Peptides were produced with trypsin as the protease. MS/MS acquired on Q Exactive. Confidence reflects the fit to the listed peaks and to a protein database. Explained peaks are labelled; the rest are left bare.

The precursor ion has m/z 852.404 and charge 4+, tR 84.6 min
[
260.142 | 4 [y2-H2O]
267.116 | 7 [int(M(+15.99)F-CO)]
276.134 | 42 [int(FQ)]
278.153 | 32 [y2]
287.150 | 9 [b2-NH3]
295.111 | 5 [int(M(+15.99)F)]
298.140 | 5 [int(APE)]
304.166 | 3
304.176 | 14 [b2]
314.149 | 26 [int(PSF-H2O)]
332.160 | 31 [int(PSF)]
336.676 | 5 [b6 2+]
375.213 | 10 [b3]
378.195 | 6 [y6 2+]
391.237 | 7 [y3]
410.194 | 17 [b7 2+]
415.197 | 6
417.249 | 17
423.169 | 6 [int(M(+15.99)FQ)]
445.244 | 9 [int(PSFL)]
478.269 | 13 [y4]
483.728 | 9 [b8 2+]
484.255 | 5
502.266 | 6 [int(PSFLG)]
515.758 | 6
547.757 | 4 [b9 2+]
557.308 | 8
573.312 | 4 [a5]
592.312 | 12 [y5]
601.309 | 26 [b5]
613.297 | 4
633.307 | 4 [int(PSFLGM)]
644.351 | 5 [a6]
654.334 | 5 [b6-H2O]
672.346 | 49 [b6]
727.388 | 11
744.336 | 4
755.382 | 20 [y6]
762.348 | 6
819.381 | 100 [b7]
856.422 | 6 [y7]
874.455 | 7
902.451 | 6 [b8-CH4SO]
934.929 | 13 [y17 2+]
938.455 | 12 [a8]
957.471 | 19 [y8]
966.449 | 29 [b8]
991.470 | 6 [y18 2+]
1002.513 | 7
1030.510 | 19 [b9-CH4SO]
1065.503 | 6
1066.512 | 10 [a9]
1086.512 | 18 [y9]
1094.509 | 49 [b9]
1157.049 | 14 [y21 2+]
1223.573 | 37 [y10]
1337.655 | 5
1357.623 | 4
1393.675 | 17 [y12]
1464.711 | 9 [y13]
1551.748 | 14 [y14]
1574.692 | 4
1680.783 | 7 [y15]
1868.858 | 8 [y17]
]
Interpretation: FRAPEAM(+15.99)FQPSFLGMESAGIHETTYNSIMK
Match confidence: near certain
Mods: oxidation on M7; Molecular formula: C151H228N38O46S3; Share of listed intensity explained: 88%; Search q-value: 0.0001